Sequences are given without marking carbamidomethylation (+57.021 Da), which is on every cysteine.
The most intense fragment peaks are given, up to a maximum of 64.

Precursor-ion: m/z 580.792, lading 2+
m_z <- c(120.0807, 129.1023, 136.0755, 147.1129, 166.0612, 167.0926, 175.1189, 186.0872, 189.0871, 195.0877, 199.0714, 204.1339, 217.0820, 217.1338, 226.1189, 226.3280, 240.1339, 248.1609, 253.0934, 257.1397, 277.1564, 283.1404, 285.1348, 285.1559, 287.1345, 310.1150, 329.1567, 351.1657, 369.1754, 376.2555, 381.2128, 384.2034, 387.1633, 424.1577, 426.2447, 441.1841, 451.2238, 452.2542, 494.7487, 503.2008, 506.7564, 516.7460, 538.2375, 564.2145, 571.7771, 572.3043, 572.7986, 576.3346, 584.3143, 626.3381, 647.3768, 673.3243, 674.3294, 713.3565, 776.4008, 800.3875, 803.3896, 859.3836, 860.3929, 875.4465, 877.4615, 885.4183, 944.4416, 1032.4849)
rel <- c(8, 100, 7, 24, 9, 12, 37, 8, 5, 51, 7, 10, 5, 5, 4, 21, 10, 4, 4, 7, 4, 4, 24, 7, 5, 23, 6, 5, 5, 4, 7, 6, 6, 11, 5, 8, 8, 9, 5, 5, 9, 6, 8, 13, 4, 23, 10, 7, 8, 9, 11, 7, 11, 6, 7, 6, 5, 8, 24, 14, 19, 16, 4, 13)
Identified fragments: y1 (175.1189), y6 (626.3381), y9 (885.4183), y10 (1032.4849), y10 2+ (516.7460), Imm-F (120.0807)
Proposed peptides:
#1 KFGSDHTGVGR [0.85]
#2 FHVEEEGKGK picked at isotope +1 [0.05]
PTMs: none
Elemental formula: C49H77N17O16
Calculated monoisotopic mass: 1159.5734 Da
Matched intensity: 12%
Bond coverage: 4 of 10
Protein match: Shiftless antiviral inhibitor of ribosomal frameshifting protein homolog (Shfl, Q5RJN4)
Neutral mass: 1159.569 Da
Probably co-isolated: QGVTEAAEKTK/2 at m/z 581.31, with y1 (147.1129), b2 (186.0872), y2 (248.1609), b3 (285.1559), y3 (376.2555), y5 (576.3346), y6 (647.3768), y8 (877.4615)

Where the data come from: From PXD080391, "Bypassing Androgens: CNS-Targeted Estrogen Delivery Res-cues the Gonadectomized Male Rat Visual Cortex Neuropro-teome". Species: Rattus norvegicus. Sample conditions: strain: Brown Norway; material: visual cortex. Protein digestion was performed with trypsin. For these measurements the instrument was Orbitrap Exploris 480.